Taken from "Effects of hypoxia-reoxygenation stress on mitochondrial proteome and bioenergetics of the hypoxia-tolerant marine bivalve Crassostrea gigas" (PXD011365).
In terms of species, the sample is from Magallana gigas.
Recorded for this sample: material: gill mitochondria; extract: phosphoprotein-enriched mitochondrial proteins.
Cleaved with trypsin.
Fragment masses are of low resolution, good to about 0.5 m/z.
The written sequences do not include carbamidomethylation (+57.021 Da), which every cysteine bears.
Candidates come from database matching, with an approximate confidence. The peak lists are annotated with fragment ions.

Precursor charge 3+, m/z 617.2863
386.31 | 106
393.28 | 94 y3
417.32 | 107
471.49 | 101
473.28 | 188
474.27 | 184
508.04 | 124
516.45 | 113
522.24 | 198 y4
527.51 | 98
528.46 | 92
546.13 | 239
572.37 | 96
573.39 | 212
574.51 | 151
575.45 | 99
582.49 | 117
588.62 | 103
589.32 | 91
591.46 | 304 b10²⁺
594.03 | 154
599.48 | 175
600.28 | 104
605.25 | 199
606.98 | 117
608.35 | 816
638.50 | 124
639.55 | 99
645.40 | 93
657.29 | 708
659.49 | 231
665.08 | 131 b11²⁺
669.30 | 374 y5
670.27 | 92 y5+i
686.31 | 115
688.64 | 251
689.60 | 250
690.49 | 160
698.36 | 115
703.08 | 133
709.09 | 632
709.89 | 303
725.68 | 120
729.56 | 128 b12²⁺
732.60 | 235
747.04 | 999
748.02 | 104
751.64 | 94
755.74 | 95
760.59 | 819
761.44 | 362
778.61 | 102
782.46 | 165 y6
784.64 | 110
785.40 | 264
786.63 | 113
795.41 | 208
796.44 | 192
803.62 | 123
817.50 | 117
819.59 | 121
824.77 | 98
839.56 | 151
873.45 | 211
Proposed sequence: SKLDYTEACLFESMR
Estimated confidence: 99%
Also possible: none
Error: -0.8 ppm | Bonds covered: 4 of 14 | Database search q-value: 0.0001 | Observed mass: 1848.837 Da | Residues the ladder does not order: S1-C9, S13-R15